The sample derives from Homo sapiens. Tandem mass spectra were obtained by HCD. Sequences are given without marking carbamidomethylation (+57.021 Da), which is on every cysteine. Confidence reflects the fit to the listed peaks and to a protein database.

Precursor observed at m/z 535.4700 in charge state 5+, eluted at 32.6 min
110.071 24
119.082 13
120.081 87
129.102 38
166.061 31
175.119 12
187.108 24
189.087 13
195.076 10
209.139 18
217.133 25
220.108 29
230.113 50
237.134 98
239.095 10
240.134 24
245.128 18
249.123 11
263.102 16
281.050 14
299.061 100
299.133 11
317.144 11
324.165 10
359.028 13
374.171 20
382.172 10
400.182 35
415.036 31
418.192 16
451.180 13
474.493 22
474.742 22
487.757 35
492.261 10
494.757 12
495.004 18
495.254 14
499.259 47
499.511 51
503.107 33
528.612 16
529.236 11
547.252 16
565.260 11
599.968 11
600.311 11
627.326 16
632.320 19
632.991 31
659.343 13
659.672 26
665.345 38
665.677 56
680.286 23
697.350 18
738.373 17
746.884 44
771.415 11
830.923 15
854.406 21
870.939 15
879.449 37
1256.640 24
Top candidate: TQSTFDPFEKPANQVKRVHSENN
Certainty: high, 90%
Also possible: none found
Elemental formula: C115H177N35O39 | Explained intensity: 32% | Bonds covered: 7 of 22 | Source protein: Cyclin-dependent kinase 14 (CDK14, O94921) | Taxon: Homo sapiens | Observed mass: 2672.314 Da | Order taken from the database: T1-Q2, F8-K10, P11-N23
Fragment annotation:
mz,ion
110.07,immonium H
120.08,immonium F
230.11,b2
299.13,b3-H2O
317.14,b3
324.17,int(VHS)
374.17,int(PFE)
400.18,b4-H2O
418.19,b4
451.18,int(STFD)
547.25,b5-H2O
565.26,b5
632.99,y16+++
665.35,y17+++
665.68,y17+++ 13C
680.29,b6
738.37,y13-NH3++
746.88,y13++